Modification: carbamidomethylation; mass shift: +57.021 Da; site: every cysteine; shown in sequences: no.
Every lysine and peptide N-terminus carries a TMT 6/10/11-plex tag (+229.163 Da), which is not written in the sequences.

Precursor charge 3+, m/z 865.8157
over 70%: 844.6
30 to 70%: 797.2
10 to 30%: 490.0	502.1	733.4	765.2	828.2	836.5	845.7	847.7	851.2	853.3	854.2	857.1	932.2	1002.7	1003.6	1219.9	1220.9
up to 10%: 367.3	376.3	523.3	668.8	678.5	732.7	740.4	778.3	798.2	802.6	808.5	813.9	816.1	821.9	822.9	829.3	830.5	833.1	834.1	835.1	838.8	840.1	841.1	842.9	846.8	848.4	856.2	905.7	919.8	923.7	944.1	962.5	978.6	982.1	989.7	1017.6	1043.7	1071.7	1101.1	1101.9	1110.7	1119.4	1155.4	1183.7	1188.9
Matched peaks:
376.3,y1 +K
733.4,y2 +K
848.4,y3 +D
962.5,y4 +N
740.4,y8²⁺
989.7,y13²⁺
523.3,b8²⁺
1110.7,b16²⁺
830.5,y3-H2O
367.3,y2²⁺ or b5²⁺
Best match: GMSIDQALAQLEFNDKK [more likely than not, 80%]; EFKDPLM(+15.99)QEPPVWFK as its M+1 isotope [less likely, 10%]
Precursor neutral mass: 2594.425 Da

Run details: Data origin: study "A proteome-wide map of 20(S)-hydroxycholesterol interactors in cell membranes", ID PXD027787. Sample origin: Mus musculus. Digestion: trypsin. The technique used to fragment the peptides was CID. Expect fragment mass errors of up to 0.5 m/z.